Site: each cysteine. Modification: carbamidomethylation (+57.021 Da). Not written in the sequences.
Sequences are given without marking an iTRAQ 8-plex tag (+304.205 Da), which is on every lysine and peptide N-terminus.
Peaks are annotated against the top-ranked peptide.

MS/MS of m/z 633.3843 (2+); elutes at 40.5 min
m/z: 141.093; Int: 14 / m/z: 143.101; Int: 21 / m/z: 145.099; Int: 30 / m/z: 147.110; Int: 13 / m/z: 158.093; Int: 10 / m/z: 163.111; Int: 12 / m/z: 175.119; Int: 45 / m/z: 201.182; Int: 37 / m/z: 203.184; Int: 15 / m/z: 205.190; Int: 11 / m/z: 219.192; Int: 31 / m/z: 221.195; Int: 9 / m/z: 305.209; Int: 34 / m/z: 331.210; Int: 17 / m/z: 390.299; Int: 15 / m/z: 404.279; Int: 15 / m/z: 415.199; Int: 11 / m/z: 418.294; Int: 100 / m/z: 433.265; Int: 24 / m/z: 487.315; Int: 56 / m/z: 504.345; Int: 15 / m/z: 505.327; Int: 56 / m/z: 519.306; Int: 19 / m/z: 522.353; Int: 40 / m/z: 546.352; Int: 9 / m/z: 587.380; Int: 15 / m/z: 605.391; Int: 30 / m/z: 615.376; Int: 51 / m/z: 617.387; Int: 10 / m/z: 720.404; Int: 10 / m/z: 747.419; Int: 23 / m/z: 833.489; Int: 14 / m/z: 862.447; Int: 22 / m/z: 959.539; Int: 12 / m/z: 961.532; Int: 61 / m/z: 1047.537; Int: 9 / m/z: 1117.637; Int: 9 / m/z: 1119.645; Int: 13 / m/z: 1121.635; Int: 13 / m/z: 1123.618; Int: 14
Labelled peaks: 175.119 is y1 +R, 331.210 is y3 +GV, 720.404 is y6 +IFE, 833.489 is y7 +I, 546.352 is b2 +QI, 158.093 is y1-NH3
Call: QIIFEGVR [moderate]

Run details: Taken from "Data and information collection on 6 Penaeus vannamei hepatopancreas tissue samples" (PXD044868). The sample comes from Penaeus vannamei. The protease here was trypsin. Instrument of acquisition: Q Exactive HF.